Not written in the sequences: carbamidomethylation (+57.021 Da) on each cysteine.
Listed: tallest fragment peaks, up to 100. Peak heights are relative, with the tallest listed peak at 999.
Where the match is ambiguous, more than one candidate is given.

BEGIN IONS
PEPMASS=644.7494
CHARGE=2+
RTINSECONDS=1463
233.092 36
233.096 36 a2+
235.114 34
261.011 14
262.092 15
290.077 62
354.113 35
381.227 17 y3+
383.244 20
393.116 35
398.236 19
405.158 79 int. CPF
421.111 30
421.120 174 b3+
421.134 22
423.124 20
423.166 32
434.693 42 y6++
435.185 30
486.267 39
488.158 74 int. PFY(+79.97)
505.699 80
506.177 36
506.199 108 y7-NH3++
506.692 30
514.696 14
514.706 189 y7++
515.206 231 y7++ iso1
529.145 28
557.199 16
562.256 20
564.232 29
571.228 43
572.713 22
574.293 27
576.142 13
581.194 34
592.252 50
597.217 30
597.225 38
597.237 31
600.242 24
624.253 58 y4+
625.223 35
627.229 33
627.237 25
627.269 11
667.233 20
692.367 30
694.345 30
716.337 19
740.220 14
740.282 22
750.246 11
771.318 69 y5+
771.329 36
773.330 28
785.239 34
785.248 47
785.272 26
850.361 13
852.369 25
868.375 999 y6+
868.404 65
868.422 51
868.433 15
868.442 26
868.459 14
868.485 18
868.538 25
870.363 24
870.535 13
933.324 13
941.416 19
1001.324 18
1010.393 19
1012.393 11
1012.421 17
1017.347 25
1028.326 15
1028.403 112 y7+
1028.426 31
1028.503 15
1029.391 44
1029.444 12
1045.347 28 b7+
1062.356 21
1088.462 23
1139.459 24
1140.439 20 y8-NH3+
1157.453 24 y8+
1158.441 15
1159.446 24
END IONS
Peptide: MECPFY(+79.97)HPK
How sure: 0.99
Elemental formula: C55H78N13O17PS2
Calculated monoisotopic mass: 1287.4818 Da
Error: +1.9 ppm
Backbone bonds with an ion: 7 of 8
Protein's organism: Homo sapiens
Measured neutral mass: 1287.484 Da

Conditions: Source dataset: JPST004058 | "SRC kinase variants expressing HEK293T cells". In terms of species, the sample is from Homo sapiens. Sample conditions: strain: HEK293T; material: cell lysate; extract: TiO2 phosphopeptide enrichment. Proteins were subjected to digestion with trypsin.